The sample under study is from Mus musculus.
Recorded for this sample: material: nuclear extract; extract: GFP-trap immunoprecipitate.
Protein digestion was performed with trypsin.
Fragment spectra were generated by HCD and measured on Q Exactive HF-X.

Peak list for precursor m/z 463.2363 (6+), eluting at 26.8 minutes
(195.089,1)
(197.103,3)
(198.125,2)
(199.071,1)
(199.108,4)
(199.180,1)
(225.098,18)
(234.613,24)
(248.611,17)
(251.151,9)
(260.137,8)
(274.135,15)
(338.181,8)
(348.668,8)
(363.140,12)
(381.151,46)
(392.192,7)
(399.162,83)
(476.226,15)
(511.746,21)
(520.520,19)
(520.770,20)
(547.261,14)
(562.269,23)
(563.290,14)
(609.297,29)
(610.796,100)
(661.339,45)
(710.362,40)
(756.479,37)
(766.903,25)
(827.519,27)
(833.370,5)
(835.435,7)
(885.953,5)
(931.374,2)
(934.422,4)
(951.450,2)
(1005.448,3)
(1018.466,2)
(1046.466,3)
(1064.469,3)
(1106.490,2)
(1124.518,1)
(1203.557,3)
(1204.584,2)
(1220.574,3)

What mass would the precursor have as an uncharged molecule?
Computed: 2773.374 Da. Method: (m/z − 1.00728) × 6.

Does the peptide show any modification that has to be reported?
No, none.

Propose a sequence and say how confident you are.
HSSSPLSPGGPTHLAKPTATSSSERER
Estimated probability: 99%

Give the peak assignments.
197.103 → y4³⁺
199.108 → int PT
225.098 → b2
248.611 → b5²⁺
251.151 → int HL
348.668 → b7²⁺
381.151 → b4-H2O
399.162 → b4
476.226 → y8²⁺
511.746 → y9²⁺
547.261 → int PGGPTH
562.269 → y10²⁺
609.297 → b6
610.796 → y11²⁺
661.339 → y19³⁺
710.362 → y13²⁺
766.903 → y14²⁺
833.370 → y7-NH3
835.435 → y15²⁺
885.953 → y16²⁺
934.422 → y8-NH3
951.450 → y8
1005.448 → y9-NH3
1203.557 → y11-NH3
1220.574 → y11

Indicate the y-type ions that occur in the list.
y4, y8, y9, y10, y11, y13, y14, y15, y16 and y19.

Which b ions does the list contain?
b2, b4, b5, b6 and b7.

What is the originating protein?
Nuclear receptor corepressor 2 (Ncor2, Q9WU42), residues 1743 to 1769.